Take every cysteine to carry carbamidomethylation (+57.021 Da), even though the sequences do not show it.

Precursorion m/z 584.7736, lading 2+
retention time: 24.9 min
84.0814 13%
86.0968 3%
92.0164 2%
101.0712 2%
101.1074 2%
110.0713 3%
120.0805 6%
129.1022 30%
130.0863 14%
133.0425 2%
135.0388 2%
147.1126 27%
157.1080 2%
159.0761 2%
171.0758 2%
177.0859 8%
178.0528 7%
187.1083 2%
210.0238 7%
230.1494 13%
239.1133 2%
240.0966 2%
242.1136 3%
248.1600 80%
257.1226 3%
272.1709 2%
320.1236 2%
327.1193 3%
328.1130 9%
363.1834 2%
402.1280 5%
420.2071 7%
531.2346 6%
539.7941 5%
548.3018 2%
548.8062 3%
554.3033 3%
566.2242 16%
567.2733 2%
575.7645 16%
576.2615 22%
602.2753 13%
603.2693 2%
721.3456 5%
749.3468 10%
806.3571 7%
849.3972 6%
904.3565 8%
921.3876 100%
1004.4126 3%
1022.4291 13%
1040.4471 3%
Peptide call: RMNEAFGDTK
Confidence: 0.99
PTMs: none
Monoisotopic mass: 1167.5343 Da
Precursor error: -1.4 ppm
Intensity explained: 78%
Backbone bonds with an ion: 6 of 9
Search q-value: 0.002
Organism: Homo sapiens
Observed mass: 1167.533 Da
Termini: one end was not made by the enzyme
Marked peaks:
84.0814 13% [imm K-NH3]
86.0968 3% [unknown]
92.0164 2% [unknown]
101.0712 2% [unknown]
101.1074 2% [imm K]
110.0713 3% [unknown]
120.0805 6% [imm F]
129.1022 30% [y1-H2O]
130.0863 14% [y1-NH3]
133.0425 2% [unknown]
135.0388 2% [unknown]
147.1126 27% [y1]
157.1080 2% [unknown]
159.0761 2% [unknown]
171.0758 2% [unknown]
177.0859 8% [unknown]
178.0528 7% [unknown]
187.1083 2% [unknown]
210.0238 7% [unknown]
230.1494 13% [y2-H2O]
239.1133 2% [unknown]
240.0966 2% [unknown]
242.1136 3% [unknown]
248.1600 80% [y2]
257.1226 3% [unknown]
272.1709 2% [unknown]
320.1236 2% [int FGD]
327.1193 3% [unknown]
328.1130 9% [unknown]
363.1834 2% [y3]
402.1280 5% [unknown]
420.2071 7% [y4]
531.2346 6% [b4]
539.7941 5% [unknown]
548.3018 2% [unknown]
548.8062 3% [unknown]
554.3033 3% [unknown]
566.2242 16% [unknown]
567.2733 2% [y5]
575.7645 16% [parent-H2O 2+]
576.2615 22% [parent-NH3 2+]
602.2753 13% [b5]
603.2693 2% [unknown]
721.3456 5% [a6]
749.3468 10% [b6]
806.3571 7% [b7]
849.3972 6% [unknown]
904.3565 8% [b8-NH3]
921.3876 100% [b8]
1004.4126 3% [b9-H2O]
1022.4291 13% [b9]
1040.4471 3% [unknown]

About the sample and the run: Derived from Homo sapiens. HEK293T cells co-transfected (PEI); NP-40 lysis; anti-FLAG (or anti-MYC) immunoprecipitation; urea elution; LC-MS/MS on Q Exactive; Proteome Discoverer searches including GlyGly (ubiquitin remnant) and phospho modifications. The sample: strain: HEK293T; material: cells; genotype: FLAG-KAP1 overexpression. Peptides were generated by digestion with trypsin. Mass spectrometer: Q Exactive. Fragmentation method: HCD.